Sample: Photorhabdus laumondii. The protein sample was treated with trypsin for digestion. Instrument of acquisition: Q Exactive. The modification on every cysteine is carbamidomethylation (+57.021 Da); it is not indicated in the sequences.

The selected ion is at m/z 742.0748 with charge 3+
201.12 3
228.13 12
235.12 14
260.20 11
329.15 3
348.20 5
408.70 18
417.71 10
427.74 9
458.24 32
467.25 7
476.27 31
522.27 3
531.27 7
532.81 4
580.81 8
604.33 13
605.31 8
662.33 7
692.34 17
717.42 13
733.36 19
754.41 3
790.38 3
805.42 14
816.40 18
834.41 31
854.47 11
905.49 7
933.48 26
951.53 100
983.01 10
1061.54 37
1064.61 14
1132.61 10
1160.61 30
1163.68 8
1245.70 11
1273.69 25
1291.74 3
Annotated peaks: 201.12 is internal TV, 228.13 is internal VQ, 235.12 is internal PH, 260.20 is y2, 348.20 is internal IPH, 408.70 is b8-H2O++, 417.71 is b8++, 427.74 is y7++, 458.24 is b9-H2O++, 467.25 is b9++, 476.27 is y8++, 522.27 is b10-H2O++, 531.27 is b10++, 532.81 is y9++, 580.81 is b11++, 604.33 is y5, 605.31 is b5, 662.33 is b6, 692.34 is internal PHITNE, 717.42 is y6, 733.36 is b7, 754.41 is b14++, 816.40 is b8-H2O, 834.41 is b8, 854.47 is y7, 905.49 is a9, 933.48 is b9, 951.53 is y8, 983.01 is b18++, 1061.54 is b10, 1064.61 is y9, 1132.61 is a11, 1160.61 is b11, 1163.68 is y10, 1245.70 is a12, 1273.69 is b12, 1291.74 is y11
Proposed sequence: RGDYLGATVQVIPHITNEIK
Probability correct: 0.99
Alternatives: none found
Mods: none
Theoretical neutral mass: 2223.2012 Da
Explained intensity: 97%
Bond coverage: 12 of 19
Organism: Photorhabdus laumondii
Neutral mass: 2223.203 Da
Order not fixed by the main ion series: R1-L5, T16-E18, I19-K20